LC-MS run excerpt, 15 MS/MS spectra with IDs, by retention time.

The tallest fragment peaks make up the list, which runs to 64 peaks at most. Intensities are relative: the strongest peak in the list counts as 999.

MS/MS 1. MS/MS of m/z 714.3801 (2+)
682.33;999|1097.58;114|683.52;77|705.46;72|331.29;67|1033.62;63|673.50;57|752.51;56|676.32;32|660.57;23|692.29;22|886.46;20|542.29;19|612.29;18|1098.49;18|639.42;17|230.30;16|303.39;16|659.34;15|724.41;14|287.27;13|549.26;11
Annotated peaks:
- 676.32: y5
- 886.46: y7 +PI
- 1097.58: y9 +PN
- 331.29: b1 +(tmt)-T
- 639.42: b4 +PNP
- 752.51: b5 +I
- 659.34: y5-NH3
- 705.46: parent-H2O++
- 1098.49: y9 13C
First choice: (tmt)-TPNPIPQM(ox)ER
Match probability: 0.90
PTMs: a TMT 6/10/11-plex tag on the N-terminus and oxidation on M8; Bond coverage: 4 of 9; Source protein: Pyruvate, phosphate dikinase (PPDK, A0SNX6); Taxon: Paratrimastix pyriformis; Precursor neutral mass: 1426.746 Da

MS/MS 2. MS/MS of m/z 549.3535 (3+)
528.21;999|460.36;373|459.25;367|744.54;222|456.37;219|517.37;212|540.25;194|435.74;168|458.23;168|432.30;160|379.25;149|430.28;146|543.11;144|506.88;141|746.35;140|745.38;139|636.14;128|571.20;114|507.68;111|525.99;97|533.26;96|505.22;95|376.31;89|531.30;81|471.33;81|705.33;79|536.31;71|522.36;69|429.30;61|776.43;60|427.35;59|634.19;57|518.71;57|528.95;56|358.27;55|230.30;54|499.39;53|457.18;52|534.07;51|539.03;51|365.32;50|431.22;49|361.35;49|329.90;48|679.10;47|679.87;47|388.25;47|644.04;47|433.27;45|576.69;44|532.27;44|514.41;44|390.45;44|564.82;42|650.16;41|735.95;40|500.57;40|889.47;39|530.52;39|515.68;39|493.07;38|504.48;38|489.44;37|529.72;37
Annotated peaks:
- 376.31: y1 +K(tmt)
- 505.22: y2 +E
- 705.33: y4 +AE
- 776.43: y5 +A
- 889.47: y6 +I
- 530.52: y8++ +AV
- 379.25: b3++ +(tmt)-K(tmt)AV
- 435.74: b4++ +I
- 471.33: b5++ +A
- 506.88: b6++ +A
- 571.20: b7++ +E
- 636.14: b8++ +E
- 358.27: y1-H2O
First choice: (tmt)-K(tmt)AVIAAEEK(tmt)
Match probability: 0.99
PTMs: a TMT 6/10/11-plex tag on the N-terminus, a TMT 6/10/11-plex tag on K1 and a TMT 6/10/11-plex tag on K9; Bond coverage: 7 of 8; Source protein: Phosphatase PAP2 family protein (PAPYR_1976, A0ABQ8UQH2); Taxon: Paratrimastix pyriformis; Precursor neutral mass: 1645.039 Da

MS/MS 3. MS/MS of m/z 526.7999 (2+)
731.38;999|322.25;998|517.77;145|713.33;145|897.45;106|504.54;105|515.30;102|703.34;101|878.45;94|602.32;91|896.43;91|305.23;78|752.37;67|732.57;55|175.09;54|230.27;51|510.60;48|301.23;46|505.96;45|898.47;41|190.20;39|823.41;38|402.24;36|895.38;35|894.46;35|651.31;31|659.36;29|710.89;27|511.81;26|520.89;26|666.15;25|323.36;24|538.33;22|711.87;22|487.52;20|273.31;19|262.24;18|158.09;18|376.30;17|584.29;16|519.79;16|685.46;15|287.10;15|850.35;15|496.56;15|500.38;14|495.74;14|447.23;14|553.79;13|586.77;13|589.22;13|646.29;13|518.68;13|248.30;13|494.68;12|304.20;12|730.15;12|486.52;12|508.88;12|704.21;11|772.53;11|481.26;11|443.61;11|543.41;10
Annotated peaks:
- 175.09: y1 +R
- 322.25: y2 +F
- 538.33: y4 +SE
- 651.31: y5 +L
- 752.37: y6 +T
- 301.23: b1 +(tmt)-A
- 402.24: b2 +T
- 515.30: b3 +L
- 602.32: b4 +S
- 731.38: b5 +E
- 878.45: b6 +F
- 305.23: y2-NH3
- 713.33: b5-H2O
- 703.34: a5
- 517.77: parent-H2O++
- 732.57: b5 13C
First choice: (tmt)-ATLSEFR
Match probability: 0.99
PTMs: a TMT 6/10/11-plex tag on the N-terminus; Bond coverage: 6 of 6; Source protein: F-box domain-containing protein (PAPYR_1809, A0ABQ8UY73); Taxon: Paratrimastix pyriformis; Precursor neutral mass: 1051.585 Da

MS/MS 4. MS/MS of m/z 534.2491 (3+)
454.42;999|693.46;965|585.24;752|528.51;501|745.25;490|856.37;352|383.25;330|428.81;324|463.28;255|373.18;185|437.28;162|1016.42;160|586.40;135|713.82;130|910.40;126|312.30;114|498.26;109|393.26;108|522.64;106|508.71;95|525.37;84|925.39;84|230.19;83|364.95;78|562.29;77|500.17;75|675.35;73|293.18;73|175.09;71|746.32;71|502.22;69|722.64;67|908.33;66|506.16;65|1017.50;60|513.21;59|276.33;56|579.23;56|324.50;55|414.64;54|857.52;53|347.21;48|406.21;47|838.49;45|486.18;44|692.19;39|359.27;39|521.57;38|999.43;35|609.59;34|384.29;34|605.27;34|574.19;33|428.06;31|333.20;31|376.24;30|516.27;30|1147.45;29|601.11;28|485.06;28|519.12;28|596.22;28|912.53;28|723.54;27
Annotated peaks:
- 175.09: y1 +R
- 312.30: y2 +H
- 383.25: y3 +A
- 454.42: y4 +A
- 585.24: y5 +M
- 293.18: y5++
- 745.25: y6 +C(cam)
- 373.18: y6++
- 908.33: y7 +Y
- 393.26: b1 +(tmt)-Y
- 579.23: b2 +W
- 693.46: b3 +N
- 856.37: b4 +Y
- 428.81: b4++
- 1016.42: b5 +C(cam)
- 508.71: b5++
- 1147.45: b6 +M
- 713.82: b9++ +AAH
- 437.28: y4-NH3
- 675.35: b3-H2O
- 838.49: b4-H2O
- 528.51: parent-H2O+++
- 384.29: y3 13C
- 586.40: y5 13C
- 746.32: y6 13C
- 857.52: b4 13C
- 1017.50: b5 13C
First choice: (tmt)-YWNYC(cam)MAAHR
Match probability: 0.99
PTMs: a TMT 6/10/11-plex tag on the N-terminus and carbamidomethylation on C5; Bond coverage: 9 of 9; Source protein: 4-hydroxyphenylacetate decarboxylase-activating enzyme fusion protein (PAPYR_2001, A0ABQ8UUK9); Taxon: Paratrimastix pyriformis; Precursor neutral mass: 1599.725 Da

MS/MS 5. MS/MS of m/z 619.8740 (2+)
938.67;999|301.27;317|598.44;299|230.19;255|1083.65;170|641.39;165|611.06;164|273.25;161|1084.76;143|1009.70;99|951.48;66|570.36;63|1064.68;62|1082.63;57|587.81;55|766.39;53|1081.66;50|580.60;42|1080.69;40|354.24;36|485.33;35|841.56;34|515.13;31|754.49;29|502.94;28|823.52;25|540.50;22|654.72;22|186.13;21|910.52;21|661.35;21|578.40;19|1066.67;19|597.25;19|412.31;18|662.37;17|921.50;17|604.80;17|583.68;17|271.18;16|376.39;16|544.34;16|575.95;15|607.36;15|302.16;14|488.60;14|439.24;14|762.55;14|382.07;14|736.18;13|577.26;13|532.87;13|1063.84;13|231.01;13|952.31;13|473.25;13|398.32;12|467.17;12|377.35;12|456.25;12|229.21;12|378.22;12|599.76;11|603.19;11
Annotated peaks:
- 641.39: y6
- 754.49: y7 +L
- 841.56: y8 +S
- 938.67: y9 +P
- 301.27: b1 +(tmt)-A
- 485.33: b3 +PS
- 598.44: b4 +L
- 766.39: b6 +PA
- 951.48: b8 +GQ
- 1064.68: b9 +L
- 273.25: a1
- 570.36: a4
- 611.06: parent-H2O++
- 952.31: b8 13C
First choice: (tmt)-APSLPAGQLR
Match probability: 0.99
PTMs: a TMT 6/10/11-plex tag on the N-terminus; Bond coverage: 7 of 9; Source protein: Exosome complex exonuclease RRP44 (PAPYR_4419, A0ABQ8ULG3); Taxon: Paratrimastix pyriformis; Precursor neutral mass: 1237.733 Da

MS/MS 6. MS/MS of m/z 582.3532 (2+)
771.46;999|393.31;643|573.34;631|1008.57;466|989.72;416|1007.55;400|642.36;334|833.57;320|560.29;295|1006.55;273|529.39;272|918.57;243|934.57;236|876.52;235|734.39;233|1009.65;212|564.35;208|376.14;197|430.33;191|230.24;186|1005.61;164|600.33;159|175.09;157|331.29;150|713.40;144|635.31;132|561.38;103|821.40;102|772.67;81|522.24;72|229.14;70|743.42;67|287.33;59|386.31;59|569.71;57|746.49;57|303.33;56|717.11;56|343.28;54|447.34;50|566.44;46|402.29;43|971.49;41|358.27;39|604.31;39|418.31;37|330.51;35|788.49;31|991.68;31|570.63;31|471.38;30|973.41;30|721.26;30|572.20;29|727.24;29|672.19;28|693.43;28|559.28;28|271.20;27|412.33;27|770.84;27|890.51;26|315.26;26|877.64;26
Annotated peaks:
- 175.09: y1 +R
- 393.31: y3 +FA
- 522.24: y4 +E
- 635.31: y5 +I
- 734.39: y6 +V
- 833.57: y7 +V
- 331.29: b1 +(tmt)-T
- 430.33: b2 +V
- 529.39: b3 +V
- 642.36: b4 +I
- 771.46: b5 +E
- 918.57: b6 +F
- 989.72: b7 +A
- 229.14: y2-NH3
- 376.14: y3-NH3
- 412.33: b2-H2O
- 971.49: b7-H2O
- 303.33: a1
- 402.29: a2
- 573.34: parent-H2O++
First choice: (tmt)-TVVIEFAR
Match probability: 0.99
PTMs: a TMT 6/10/11-plex tag on the N-terminus; Bond coverage: 7 of 7; Source protein: Uncharacterized protein (PAPYR_6440, A0ABQ8UF94); Taxon: Paratrimastix pyriformis; Precursor neutral mass: 1162.692 Da

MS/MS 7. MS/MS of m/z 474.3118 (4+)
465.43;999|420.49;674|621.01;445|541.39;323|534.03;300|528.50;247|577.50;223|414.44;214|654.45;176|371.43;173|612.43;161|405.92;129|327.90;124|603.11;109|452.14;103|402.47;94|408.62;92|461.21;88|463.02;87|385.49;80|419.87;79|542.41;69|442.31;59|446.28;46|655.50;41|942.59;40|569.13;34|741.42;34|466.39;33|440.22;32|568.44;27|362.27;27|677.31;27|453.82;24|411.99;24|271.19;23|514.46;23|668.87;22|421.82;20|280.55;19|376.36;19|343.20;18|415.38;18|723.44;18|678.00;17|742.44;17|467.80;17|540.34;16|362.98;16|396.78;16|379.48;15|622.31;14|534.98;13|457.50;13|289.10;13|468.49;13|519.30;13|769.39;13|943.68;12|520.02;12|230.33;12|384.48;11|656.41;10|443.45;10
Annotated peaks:
- 420.49: y5++
- 534.03: y7++ +NI
- 577.50: y8++ +S
- 385.49: y8+++
- 621.01: y9++ +S
- 677.31: y10++ +I
- 452.14: y10+++
- 442.31: b2 +(tmt)-IV
- 541.39: b3 +V
- 654.45: b4 +I
- 327.90: b4++
- 741.42: b5 +S
- 371.43: b5++
- 942.59: b7 +SN
- 528.50: b8++ +I
- 514.46: y2-H2O
- 405.92: b6-H2O++
- 463.02: b7-H2O++
- 414.44: y9+++ or a2
- 443.45: b2 13C
- 542.41: b3 13C
- 655.50: b4 13C
- 943.68: b7 13C
First choice: (tmt)-IVVISSNIPPLRK(tmt)
Match probability: 0.99
PTMs: a TMT 6/10/11-plex tag on the N-terminus and a TMT 6/10/11-plex tag on K13; Bond coverage: 7 of 12; Source protein: 60S ribosomal protein L30 (PAPYR_9459, A0ABQ8UCE6); Taxon: Paratrimastix pyriformis; Precursor neutral mass: 1893.218 Da

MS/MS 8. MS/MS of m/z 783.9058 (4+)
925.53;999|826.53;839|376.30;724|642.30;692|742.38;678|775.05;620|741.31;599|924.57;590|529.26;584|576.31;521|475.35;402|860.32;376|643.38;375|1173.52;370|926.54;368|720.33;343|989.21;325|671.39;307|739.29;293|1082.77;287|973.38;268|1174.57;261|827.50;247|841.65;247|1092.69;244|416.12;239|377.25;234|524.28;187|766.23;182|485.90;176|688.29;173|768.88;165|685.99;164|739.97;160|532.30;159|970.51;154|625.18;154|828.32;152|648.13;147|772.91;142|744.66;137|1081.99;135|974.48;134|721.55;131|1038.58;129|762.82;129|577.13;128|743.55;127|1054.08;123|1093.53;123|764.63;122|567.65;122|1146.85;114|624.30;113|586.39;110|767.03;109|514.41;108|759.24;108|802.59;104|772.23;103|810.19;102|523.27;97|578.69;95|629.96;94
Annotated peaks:
- 532.30: y2 +K(tmt)R
- 802.59: y12++
- 860.32: y13++ +D
- 924.57: y14++ +E
- 989.21: y15++ +E
- 1081.99: y17++ +GE
- 1146.85: y18++ +E
- 742.38: b5
- 841.65: b6 +V
- 970.51: b7 +E
- 514.41: y2-H2O or b8++
- 743.55: b5 13C
First choice: (tmt)-VNSLVVEGEEEDDLQLAESADEK(tmt)R
Match probability: 0.99
PTMs: a TMT 6/10/11-plex tag on the N-terminus and a TMT 6/10/11-plex tag on K23; Bond coverage: 8 of 23; Source protein: U3 small nucleolar RNA-interacting protein 2 (PAPYR_4354, A0ABQ8UQ03); Taxon: Paratrimastix pyriformis; Precursor neutral mass: 3131.594 Da

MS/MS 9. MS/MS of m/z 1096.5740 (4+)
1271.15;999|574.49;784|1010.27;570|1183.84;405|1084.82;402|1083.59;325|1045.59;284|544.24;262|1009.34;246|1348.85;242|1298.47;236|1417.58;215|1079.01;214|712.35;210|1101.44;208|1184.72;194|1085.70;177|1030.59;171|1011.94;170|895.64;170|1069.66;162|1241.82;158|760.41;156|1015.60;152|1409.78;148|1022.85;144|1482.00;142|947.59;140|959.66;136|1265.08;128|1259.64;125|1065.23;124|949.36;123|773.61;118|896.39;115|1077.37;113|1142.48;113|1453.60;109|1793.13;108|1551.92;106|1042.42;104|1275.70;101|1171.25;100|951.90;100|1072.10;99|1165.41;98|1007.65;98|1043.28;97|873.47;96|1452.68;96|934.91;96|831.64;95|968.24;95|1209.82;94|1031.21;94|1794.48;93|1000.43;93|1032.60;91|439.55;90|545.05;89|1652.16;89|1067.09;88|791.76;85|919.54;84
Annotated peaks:
- 574.49: y3 +PTK(tmt)
- 760.41: y5 +AD
- 873.47: y6 +L
- 1083.59: y8 +PL
- 1183.84: y19++
- 1452.68: y24++
- 544.24: b4
- 712.35: b6 +PA
- 896.39: b8 +PS
- 1551.92: b15
- 895.64: b17++ +HT
- 951.90: b18++ +I
- 1084.82: b21-H2O++
- 545.05: b4 13C
First choice: (tmt)-DGAAPAPSLGSTIIAHTIDAPDVDREQEQDPLLADPTK(tmt)
Match probability: 0.90
PTMs: a TMT 6/10/11-plex tag on the N-terminus and a TMT 6/10/11-plex tag on K38; Bond coverage: 12 of 37; Source protein: Niemann-Pick type protein 1B (PAPYR_1949, A0ABQ8UVJ2); Taxon: Paratrimastix pyriformis; Precursor neutral mass: 4382.267 Da

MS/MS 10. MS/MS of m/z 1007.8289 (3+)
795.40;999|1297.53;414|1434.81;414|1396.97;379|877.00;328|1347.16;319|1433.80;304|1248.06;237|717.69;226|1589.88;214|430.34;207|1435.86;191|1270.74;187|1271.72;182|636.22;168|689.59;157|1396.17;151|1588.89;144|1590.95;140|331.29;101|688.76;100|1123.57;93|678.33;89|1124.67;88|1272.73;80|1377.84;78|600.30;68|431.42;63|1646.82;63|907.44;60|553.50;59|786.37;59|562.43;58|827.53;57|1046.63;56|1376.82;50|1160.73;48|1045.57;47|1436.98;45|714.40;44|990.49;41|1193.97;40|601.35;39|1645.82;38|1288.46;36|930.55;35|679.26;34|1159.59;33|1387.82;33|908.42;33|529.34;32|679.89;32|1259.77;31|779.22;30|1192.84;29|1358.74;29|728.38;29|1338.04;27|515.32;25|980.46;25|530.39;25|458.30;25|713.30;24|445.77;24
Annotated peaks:
- 331.29: y3 +VGR
- 430.34: y4 +V
- 529.34: y5 +V
- 728.38: y7 +QA
- 930.55: y9 +TT
- 1045.57: y10 +D
- 1192.84: y11 +F
- 1376.82: y13 +PS
- 688.76: y13++
- 1588.89: y15 +PD
- 458.30: b2 +(tmt)-EV
- 515.32: b3 +G
- 678.33: b4 +Y
- 907.44: b6 +TQ
- 1123.57: b8 +TD
- 1270.74: b9 +F
- 1433.80: b10 +Y
- 717.69: b10++
- 1645.82: b12 +PD
- 1046.63: b16++
- 1396.17: b23++
- 1358.74: y13-H2O
- 679.89: y13-H2O++
- 990.49: b7-H2O
- 431.42: y4 13C
- 679.26: b4 13C
- 908.42: b6 13C
- 1271.72: b9 13C
First choice: (tmt)-EVGYTQTDFYPDPSFDTTQAVVVGR
Match probability: 0.99
PTMs: a TMT 6/10/11-plex tag on the N-terminus; Bond coverage: 16 of 24; Source protein: Narbonolide/10-deoxymethynolide synthase PikA1 (PAPYR_8948, A0ABQ8U9J5); Taxon: Paratrimastix pyriformis; Precursor neutral mass: 3020.465 Da

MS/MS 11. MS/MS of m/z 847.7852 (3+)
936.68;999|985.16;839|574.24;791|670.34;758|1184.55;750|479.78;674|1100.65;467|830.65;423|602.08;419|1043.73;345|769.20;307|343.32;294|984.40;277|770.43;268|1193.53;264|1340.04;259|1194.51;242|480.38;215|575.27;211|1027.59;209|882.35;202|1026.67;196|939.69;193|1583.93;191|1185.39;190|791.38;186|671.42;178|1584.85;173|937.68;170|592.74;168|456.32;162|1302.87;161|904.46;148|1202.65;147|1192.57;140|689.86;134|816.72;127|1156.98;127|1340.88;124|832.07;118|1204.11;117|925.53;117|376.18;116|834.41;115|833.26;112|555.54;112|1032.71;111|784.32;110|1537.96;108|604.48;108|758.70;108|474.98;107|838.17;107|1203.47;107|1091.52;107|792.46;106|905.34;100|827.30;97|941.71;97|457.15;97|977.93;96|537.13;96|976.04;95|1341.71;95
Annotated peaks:
- 574.24: y5
- 479.78: y8++ +LRD
- 1202.65: y10 +ED
- 602.08: y10++
- 758.70: y13++ +PTD
- 830.65: y15++ +GS
- 936.68: y17++ +VL
- 1043.73: y19++ +VD
- 343.32: b1 +(tmt)-L
- 456.32: b2 +I
- 555.54: b3 +V
- 939.69: b7
- 1026.67: b8 +S
- 1583.93: b13
- 1184.55: b20++
- 670.34: b11++ or b4
- 575.27: y5 13C
- 1203.47: y10 13C
- 1584.85: b13 13C
First choice: (tmt)-LIVDVLGSPTDEDLRDIGNDR
Match probability: 0.99
PTMs: a TMT 6/10/11-plex tag on the N-terminus; Bond coverage: 11 of 20; Source protein: Mitogen-activated protein kinase (PAPYR_4431, A0ABQ8UNS7); Taxon: Paratrimastix pyriformis; Precursor neutral mass: 2540.334 Da

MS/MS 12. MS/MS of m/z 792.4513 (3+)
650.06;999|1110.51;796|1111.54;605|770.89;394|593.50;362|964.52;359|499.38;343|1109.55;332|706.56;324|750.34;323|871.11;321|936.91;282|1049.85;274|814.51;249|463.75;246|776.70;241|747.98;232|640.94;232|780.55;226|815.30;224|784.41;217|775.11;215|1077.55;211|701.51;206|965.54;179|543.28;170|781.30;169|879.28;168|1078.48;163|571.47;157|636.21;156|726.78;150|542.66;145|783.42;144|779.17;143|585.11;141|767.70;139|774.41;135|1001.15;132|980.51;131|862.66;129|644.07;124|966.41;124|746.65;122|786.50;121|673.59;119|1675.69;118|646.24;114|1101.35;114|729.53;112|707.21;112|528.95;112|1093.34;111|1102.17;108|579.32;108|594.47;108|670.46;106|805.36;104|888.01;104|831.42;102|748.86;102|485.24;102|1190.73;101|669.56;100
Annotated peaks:
- 964.52: y8
- 1077.55: y9 +I
- 1190.73: y10 +L
- 646.24: y11++ +T
- 701.51: b3 +(tmt)-GGK(tmt)
- 463.75: b5++ +PQ
- 499.38: b6++ +A
- 593.50: b8++ +ST
- 650.06: b9++ +L
- 706.56: b10++ +I
- 750.34: b11++ +S
- 814.51: b12++ +E
- 871.11: b13++ +L
- 936.91: b14++ +M
- 1101.35: b17++ +SLE
- 640.94: b9-H2O++
- 673.59: a3
- 780.55: b4-H2O or y14-H2O++
- 980.51: b6-NH3 or b15++
- 786.50: parent-H2O+++
- 965.54: y8 13C
- 1078.48: y9 13C
First choice: (tmt)-GGK(tmt)PQASTLISELMSLER
Match probability: 0.99
PTMs: a TMT 6/10/11-plex tag on the N-terminus and a TMT 6/10/11-plex tag on K3; Bond coverage: 12 of 17; Source protein: GED domain-containing protein (PAPYR_2511, A0ABQ8UPG4); Taxon: Paratrimastix pyriformis; Precursor neutral mass: 2374.332 Da

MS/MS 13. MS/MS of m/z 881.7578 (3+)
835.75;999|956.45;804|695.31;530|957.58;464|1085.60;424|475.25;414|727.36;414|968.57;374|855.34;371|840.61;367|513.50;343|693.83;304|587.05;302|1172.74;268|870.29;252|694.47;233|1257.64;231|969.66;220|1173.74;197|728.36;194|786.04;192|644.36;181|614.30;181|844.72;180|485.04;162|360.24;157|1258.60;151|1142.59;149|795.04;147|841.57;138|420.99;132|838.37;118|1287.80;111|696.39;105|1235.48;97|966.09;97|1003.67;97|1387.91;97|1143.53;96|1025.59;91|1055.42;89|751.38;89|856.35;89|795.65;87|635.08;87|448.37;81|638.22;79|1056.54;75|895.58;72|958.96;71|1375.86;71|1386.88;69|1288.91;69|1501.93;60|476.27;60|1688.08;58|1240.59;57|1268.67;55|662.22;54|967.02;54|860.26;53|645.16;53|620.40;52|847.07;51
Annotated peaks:
- 360.24: y3 +GQR
- 475.25: y4 +D
- 638.22: y5 +Y
- 695.31: y6 +G
- 855.34: y7 +C(cam)
- 956.45: y8 +T
- 1055.42: y9 +V
- 1257.64: y11 +DS
- 958.96: y17++
- 614.30: b4
- 727.36: b5 +I
- 840.61: b6 +L
- 420.99: b6++
- 968.57: b7 +Q
- 1025.59: b8 +G
- 513.50: b8++
- 1172.74: b9 +F
- 587.05: b9++
- 1287.80: b10 +D
- 644.36: b10++
- 1386.88: b11 +V
- 693.83: b11++
- 1501.93: b12 +D
- 751.38: b12++
- 795.04: b13++ +S
- 1688.08: b14 +V
- 844.72: b14++
- 1003.67: b17++ +TC(cam)G
- 1235.48: b21++
- 1240.59: y11-NH3
- 786.04: b13-H2O++
- 835.75: b14-H2O++
- 966.09: b16-H2O++
- 485.04: b7++ or b3
- 838.37: y15++ or y7-NH3
- 1142.59: y10 or b19++
- 476.27: y4 13C
- 696.39: y6 13C
- 728.36: b5 13C
- 841.57: b6 13C
- 856.35: y7 13C
- 957.58: y8 13C
- 969.66: b7 13C
- 1056.54: y9 13C
- 1173.74: b9 13C
- 1258.60: y11 13C
- 1288.91: b10 13C
First choice: (tmt)-SPAEILQGFDVDSVTC(cam)GYDGQR
Match probability: 0.99
PTMs: a TMT 6/10/11-plex tag on the N-terminus and carbamidomethylation on C16; Bond coverage: 17 of 21; Source protein: Ankyrin repeat protein (PAPYR_10338, A0ABQ8U654); Taxon: Paratrimastix pyriformis; Precursor neutral mass: 2642.252 Da

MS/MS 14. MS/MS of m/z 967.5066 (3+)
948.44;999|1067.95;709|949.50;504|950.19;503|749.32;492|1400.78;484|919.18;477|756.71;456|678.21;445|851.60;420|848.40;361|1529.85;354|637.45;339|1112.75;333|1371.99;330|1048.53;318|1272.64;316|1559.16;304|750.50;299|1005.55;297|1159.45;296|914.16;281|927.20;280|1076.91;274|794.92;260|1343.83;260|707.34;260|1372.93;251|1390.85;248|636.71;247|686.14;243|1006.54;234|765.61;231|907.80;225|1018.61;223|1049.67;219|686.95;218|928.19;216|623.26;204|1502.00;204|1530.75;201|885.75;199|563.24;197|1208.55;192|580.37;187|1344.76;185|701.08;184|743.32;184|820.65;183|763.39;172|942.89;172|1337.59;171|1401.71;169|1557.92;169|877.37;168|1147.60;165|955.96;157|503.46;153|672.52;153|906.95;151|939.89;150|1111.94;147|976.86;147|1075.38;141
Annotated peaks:
- 563.24: y4
- 678.21: y5 +D
- 749.32: y6 +A
- 848.40: y7 +V
- 1048.53: y9 +VT
- 1147.60: y10 +V
- 1343.83: y12 +PV
- 672.52: y12++
- 1400.78: y13 +G
- 701.08: y13++
- 1529.85: y14 +E
- 765.61: y14++
- 763.39: b5
- 820.65: b6 +G
- 1005.55: b8 +QG
- 1159.45: b10 +PG
- 1272.64: b11 +L
- 1371.99: b12 +V
- 1557.92: b14 +EG
- 877.37: b16++ +PV
- 927.20: b17++ +V
- 1076.91: b20++ +VTV
- 1067.95: b20-H2O++
- 948.44: b7 or y18++
- 976.86: b18++ or y19++
- 750.50: y6 13C
- 1006.54: b8 13C
- 1049.67: y9 13C
- 1344.76: y12 13C
- 1372.93: b12 13C
- 1401.71: y13 13C
- 1530.75: y14 13C
First choice: (tmt)-SLDAFGQGPGLVEGPVVVTVADC(cam)LDR
Match probability: 0.99
PTMs: a TMT 6/10/11-plex tag on the N-terminus and carbamidomethylation on C23; Bond coverage: 14 of 25; Source protein: REJ domain (PAPYR_7298, A0ABQ8UDE2); Taxon: Paratrimastix pyriformis; Precursor neutral mass: 2899.498 Da

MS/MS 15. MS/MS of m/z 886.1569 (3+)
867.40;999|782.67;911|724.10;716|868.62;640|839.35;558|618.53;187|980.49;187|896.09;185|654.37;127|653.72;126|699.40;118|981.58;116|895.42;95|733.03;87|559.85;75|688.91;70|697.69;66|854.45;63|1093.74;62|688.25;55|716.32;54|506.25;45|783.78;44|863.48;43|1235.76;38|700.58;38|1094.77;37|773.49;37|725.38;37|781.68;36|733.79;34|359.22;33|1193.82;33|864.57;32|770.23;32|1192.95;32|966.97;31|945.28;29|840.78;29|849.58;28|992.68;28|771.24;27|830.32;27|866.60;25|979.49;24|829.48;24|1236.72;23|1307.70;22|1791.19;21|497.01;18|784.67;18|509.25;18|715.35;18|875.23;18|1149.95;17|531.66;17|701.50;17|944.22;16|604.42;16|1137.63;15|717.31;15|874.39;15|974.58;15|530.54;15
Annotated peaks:
- 359.22: y3 +PSR
- 699.40: y6 +PDQ
- 770.23: y7 +A
- 867.40: y8 +P
- 980.49: y9 +L
- 1093.74: y10 +L
- 506.25: b2 +(tmt)-YL
- 716.32: b4 +PL
- 863.48: b5 +F
- 992.68: b6 +E
- 1235.76: b9 +SGV
- 618.53: b9++
- 654.37: b10++ +A
- 697.69: b11++ +S
- 733.03: b12++ +A
- 782.67: b13++ +V
- 839.35: b14++ +L
- 895.42: b15++ +L
- 979.49: b17++ +PA
- 724.10: b12-H2O++
- 773.49: b13-H2O++
- 700.58: y6 13C
- 717.31: b4 13C
- 981.58: y9 13C
- 1094.77: y10 13C
- 1236.72: b9 13C
First choice: (tmt)-YLPLFESGVASAVLLPAPDQPSR
Match probability: 0.99
PTMs: a TMT 6/10/11-plex tag on the N-terminus; Bond coverage: 14 of 22; Source protein: DNA replication licensing factor MCM5 (PAPYR_8295, A0ABQ8UED9); Taxon: Paratrimastix pyriformis; Precursor neutral mass: 2655.449 Da

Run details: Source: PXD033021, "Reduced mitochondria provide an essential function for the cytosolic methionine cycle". The sample under study is from Paratrimastix pyriformis. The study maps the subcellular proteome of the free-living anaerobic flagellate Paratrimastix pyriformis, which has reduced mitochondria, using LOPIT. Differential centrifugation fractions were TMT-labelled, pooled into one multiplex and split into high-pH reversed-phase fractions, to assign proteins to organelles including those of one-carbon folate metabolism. The sample: material: cells; tmt channels: differential centrifugation subcellular fractions (LOPIT). Peptides were generated by digestion with trypsin. Mass spectrometer: Orbitrap Fusion. Fragmentation method: CID. Low-resolution MS/MS; allow 0.5 m/z on fragment masses.